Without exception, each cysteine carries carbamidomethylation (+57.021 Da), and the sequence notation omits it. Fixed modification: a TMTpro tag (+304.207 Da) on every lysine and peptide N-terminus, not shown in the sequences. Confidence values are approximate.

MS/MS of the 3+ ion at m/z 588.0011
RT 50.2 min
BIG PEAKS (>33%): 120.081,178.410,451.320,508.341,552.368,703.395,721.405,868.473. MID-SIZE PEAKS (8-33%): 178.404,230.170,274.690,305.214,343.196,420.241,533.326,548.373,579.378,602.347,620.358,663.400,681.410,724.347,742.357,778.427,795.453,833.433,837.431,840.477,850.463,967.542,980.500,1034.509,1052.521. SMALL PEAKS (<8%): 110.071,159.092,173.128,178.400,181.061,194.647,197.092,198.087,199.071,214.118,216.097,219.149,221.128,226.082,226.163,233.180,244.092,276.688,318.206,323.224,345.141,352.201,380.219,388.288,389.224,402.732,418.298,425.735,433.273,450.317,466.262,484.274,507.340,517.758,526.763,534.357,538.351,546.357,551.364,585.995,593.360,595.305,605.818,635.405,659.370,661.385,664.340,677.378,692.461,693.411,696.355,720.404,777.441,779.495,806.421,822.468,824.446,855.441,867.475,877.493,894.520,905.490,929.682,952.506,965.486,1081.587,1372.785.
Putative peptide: DLSTFVNETK (prob. 99%)
Precursor mass error: +0.5 ppm
Matched intensity: 58%
Bond coverage: 9 of 9
Protein match: Transforming acidic coiled-coil-containing protein 2 (TACC2, O95359)
Protein positions: 2500-2509
Protein's organism: Homo sapiens
Observed mass: 1760.981 Da
Cleavage: one end was not made by the enzyme
Order not shown by the fragments: none
Ion assignments:
ion	m/z
immonium F	120.081
internal-VN	214.118
internal-NE-CO	216.097
internal-NE-H2O	226.082
y1(2+)	226.163
internal-NE	244.092
y2(2+)	276.688
cleaved tag	305.214
internal-NET	345.141
y4-H2O(2+)	389.224
b1	420.241
y1	451.320
b2	533.326
y2-H2O	534.357
y2	552.368
b3-H2O	602.347
b3	620.358
y3-H2O	663.400
y3	681.410
a4	693.411
b4-H2O	703.395
b4	721.405
y4-H2O	777.441
y4-NH3	778.427
y4	795.453
a5	840.477
b5-H2O	850.463
b5	868.473
y5-NH3	877.493
y5	894.520
b6	967.542
b7	1081.587

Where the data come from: Biological source: Homo sapiens. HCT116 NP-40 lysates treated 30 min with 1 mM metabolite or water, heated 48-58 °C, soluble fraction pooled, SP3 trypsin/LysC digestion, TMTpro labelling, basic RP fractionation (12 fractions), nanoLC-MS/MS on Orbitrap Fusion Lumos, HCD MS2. Sample conditions: strain: HCT116; material: cell lysate; extract: soluble fraction after 48-58 °C heat gradient; multiplexed treatments: water control, O-acetyl-ADP-ribose, ADP-ribose, nicotinamide, NAD, AMP (1 mM each). Proteolytic enzyme: trypsin. Acquired on Orbitrap Fusion Lumos with HCD.